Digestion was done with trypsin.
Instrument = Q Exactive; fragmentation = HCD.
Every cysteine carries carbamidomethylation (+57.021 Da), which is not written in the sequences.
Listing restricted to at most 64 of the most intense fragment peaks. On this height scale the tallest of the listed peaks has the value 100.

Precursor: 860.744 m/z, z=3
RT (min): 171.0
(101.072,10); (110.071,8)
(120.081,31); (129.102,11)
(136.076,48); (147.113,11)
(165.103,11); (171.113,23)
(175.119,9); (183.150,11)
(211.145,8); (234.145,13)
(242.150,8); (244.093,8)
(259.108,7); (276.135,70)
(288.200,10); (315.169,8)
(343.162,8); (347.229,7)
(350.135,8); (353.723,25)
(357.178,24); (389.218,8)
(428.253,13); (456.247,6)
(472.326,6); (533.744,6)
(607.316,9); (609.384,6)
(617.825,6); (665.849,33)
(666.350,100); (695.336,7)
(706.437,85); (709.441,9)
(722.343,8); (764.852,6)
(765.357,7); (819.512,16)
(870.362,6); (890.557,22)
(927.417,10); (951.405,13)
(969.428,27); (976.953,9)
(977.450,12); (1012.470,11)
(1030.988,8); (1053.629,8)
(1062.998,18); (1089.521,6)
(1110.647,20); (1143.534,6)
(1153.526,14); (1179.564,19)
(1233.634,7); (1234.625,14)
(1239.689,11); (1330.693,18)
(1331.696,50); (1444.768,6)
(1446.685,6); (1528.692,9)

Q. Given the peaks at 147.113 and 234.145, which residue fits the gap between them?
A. A difference of 87.032 is observed; it matches serine (S), residue mass 87.032.

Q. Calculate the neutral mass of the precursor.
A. Neutral mass: 2579.210 Da; formula: (m/z − 1.00728) × 3.

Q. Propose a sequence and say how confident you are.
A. LGADVTAVEFMGHVGGM[Oxidation]GIDMEISK
Estimated probability: 99%

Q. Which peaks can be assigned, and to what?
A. 110.07 imm(H), 120.08 imm(F), 129.10 y1-H2O, 147.11 y1, 171.11 b2, 234.15 y2, 242.15 b3, 244.09 internal-GAD, 343.16 internal-GADV, 347.23 y3, 357.18 b4, 428.25 a5, 456.25 b5, 607.32 y5, 695.34 y13++, 722.34 y6, 927.42 y17++, 976.95 y18++, 977.45 y18++ M+1, 1012.47 y19++, 1063.00 y20++, 1089.52 y11-CH4SO, 1153.53 y11, 1446.69 y14

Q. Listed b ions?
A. b2, b3, b4 and b5.

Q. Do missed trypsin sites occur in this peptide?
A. The peptide contains none.

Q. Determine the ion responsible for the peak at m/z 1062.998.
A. Peak m/z 1062.998 -> y20++: the last 20 residues (TAVEFMGHVGGMGIDMEISK), charge 2+.